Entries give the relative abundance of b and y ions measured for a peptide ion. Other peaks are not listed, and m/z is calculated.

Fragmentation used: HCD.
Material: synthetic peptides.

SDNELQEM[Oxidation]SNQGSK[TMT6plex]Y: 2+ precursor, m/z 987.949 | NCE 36
203.066   160 b2; 317.109   160 b3; 446.152   519 b4; 539.339   330 y2; 559.236   160 b5; 626.371   360 y3; 683.393   999 y4; 811.451   280 y5; 816.337   110 b7; 925.494   420 y6;
1012.526   470 y7; 1159.562   140 y8

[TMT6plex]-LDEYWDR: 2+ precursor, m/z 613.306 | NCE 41
175.119   999 y1; 290.146   60 y2; 343.254   110 b1; 458.281   380 b2; 476.225   40 y3; 587.324   390 b3; 639.289   90 y4; 750.387   110 b4; 768.331   110 y5; 883.358   30 y6

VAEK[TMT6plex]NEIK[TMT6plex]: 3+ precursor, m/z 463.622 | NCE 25
171.113   240 b2; 245.184   20 y2++; 300.155   50 b3; 329.210   130 b4++; 366.726   10 y4++; 376.276   849 y1; 386.232   60 b5++; 450.753   290 b6++; 489.360   999 y2; 507.295   50 b7++;
545.355   310 y5++; 609.877   400 y6++; 618.402   170 y3; 645.395   170 y7++; 657.413   90 b4; 732.445   230 y4; 771.456   20 b5; 900.499   30 b6

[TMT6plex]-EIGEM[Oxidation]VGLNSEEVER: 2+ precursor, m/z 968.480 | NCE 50
175.119   629 y1; 304.162   70 y2; 359.213   999 b1; 403.230   140 y3; 472.297   210 b2; 529.318   300 b3; 532.273   100 y4; 658.361   450 b4; 661.315   60 y5; 748.347   30 y6;
805.396   30 b5; 862.390   20 y7; 1032.496   20 y9; 1131.564   20 y10

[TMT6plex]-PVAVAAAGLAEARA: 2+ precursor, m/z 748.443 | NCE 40
246.156   310 y2; 317.193   719 y3; 426.291   849 b2; 497.328   999 b3; 596.397   629 b4; 667.434   549 b5; 738.471   370 b6; 758.416   230 y8; 829.453   280 y9; 866.530   789 b8;
900.490   420 y10; 999.558   519 y11; 1070.595   549 y12

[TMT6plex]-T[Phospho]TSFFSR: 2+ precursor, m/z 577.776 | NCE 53
175.119   999 y1; 262.151   240 y2; 409.219   160 y3; 411.184   40 b1; 556.288   100 y4; 643.320   140 y5; 744.367   50 y6

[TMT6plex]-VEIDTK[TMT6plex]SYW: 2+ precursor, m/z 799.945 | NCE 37
205.097   140 y1; 329.239   689 b1; 458.281   999 b2; 571.365   240 b3; 572.853   260 b6++; 616.369   340 b7++; 686.392   949 b4; 697.900   250 b8++; 787.440   120 b5; 812.450   170 y4;
913.498   470 y5; 1028.525   190 y6; 1141.609   90 y7; 1270.652   150 y8

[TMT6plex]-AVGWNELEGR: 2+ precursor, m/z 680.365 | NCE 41
175.119   689 y1; 232.140   999 y2; 301.207   989 b1; 361.183   130 y3; 400.276   460 b2; 457.297   619 b3; 474.267   340 y4; 603.310   80 y5; 643.377   330 b4; 717.353   120 y6;
757.419   549 b5; 886.462   450 b6; 903.432   50 y7; 960.453   210 y8; 999.546   80 b7; 1059.522   190 y9; 1185.610   140 b9

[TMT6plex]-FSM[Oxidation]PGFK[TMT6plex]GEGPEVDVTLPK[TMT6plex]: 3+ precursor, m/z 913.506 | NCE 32
376.276   90 y1; 377.239   130 b1; 464.271   100 b2; 473.328   999 y2; 586.413   120 y3; 611.306   110 b3; 635.357   70 b7++; 663.868   20 b8++; 687.460   150 y4; 728.389   160 b9++;
756.900   70 b10++; 786.529   230 y5; 869.947   110 b12++; 901.556   120 y6; 912.449   20 b6; 919.482   50 b13++; 976.995   170 b14++; 987.569   20 y14++; 1000.624   40 y7; 1026.529   50 b15++;
1064.606   110 y16++; 1077.053   40 b16++; 1133.595   40 b17++; 1181.640   20 y18++; 1226.719   20 y9; 1283.741   50 y10

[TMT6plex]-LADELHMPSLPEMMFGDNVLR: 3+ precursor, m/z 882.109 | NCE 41
175.119   170 y1; 288.203   40 y2; 343.254   120 b1; 387.271   20 y3; 414.291   50 b2; 454.756   260 b6++; 501.314   310 y4; 520.276   40 b7++; 529.318   470 b3; 612.318   10 b9++;
616.341   20 y5; 658.361   999 b4; 673.363   60 y6; 771.445   979 b5; 820.431   70 y7; 908.504   150 b6; 951.472   60 y8; 1039.544   30 b7; 1082.512   80 y9; 1211.555   30 y10;
1308.608   190 y11; 1421.692   10 y12; 1508.724   10 y13; 1605.776   60 y14

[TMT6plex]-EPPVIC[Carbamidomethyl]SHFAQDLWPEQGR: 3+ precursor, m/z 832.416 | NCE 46
175.119   170 y1; 232.140   60 y2; 359.213   729 b1; 360.199   230 y3; 456.266   549 b2; 489.242   30 y4; 553.318   50 b3; 575.300   40 b8++; 586.294   440 y5; 648.834   10 b9++;
652.387   999 b4; 684.353   20 b10++; 765.471   330 b5; 772.374   130 y6; 805.895   20 b12++; 885.458   320 y7; 925.501   170 b6; 1000.485   60 y8; 1012.534   140 b7; 1128.543   30 y9;
1199.580   110 y10; 1346.649   70 y11

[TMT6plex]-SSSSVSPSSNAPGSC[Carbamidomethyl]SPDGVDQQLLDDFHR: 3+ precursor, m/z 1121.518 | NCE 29
175.119   200 y1; 312.178   100 y2; 317.202   40 b1; 404.234   20 b2; 459.246   300 y3; 491.266   60 b3; 574.273   280 y4; 578.298   160 b4; 586.296   20 y9++; 643.810   50 y10++;
677.367   549 b5; 689.300   280 y5; 721.855   110 y12++; 764.399   889 b6; 779.368   20 y13++; 802.384   290 y6; 827.895   150 y14++; 871.411   80 y15++; 915.468   220 y7; 948.484   170 b8;
951.426   30 y16++; 994.942   40 y17++; 1035.516   150 b9; 1043.527   150 y8; 1071.979   509 y19++; 1107.498   80 y20++; 1149.558   519 b10; 1171.585   260 y9; 1220.596   999 b11; 1286.612   330 y10;
1300.078   30 y24++; 1374.670   50 b13; 1385.681   60 y11; 1442.702   270 y12; 1461.702   50 b14; 1557.729   50 y13; 1621.733   50 b15; 1654.782   300 y14; 1708.765   80 b16; 1741.814   110 y15

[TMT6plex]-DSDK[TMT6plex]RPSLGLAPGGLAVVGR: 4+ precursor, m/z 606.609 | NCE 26
331.209   143 y3; 413.251   999 y9++; 430.277   190 y4; 448.769   95 y10++; 501.314   333 y5; 509.968   95 b10+++; 533.647   761 b11+++; 547.256   285 b3; 565.998   190 b12+++; 585.005   95 b13+++;
604.012   238 b14+++; 626.393   619 y17+++; 641.707   476 b15+++; 665.386   380 b16+++; 671.420   95 y7; 698.409   143 b17+++; 728.441   190 y8; 750.439   48 b19+++; 764.448   143 b10++; 799.967   951 b11++;
825.494   333 y9; 877.004   48 b13++; 905.515   143 b14++; 962.057   48 b15++; 997.575   48 b16++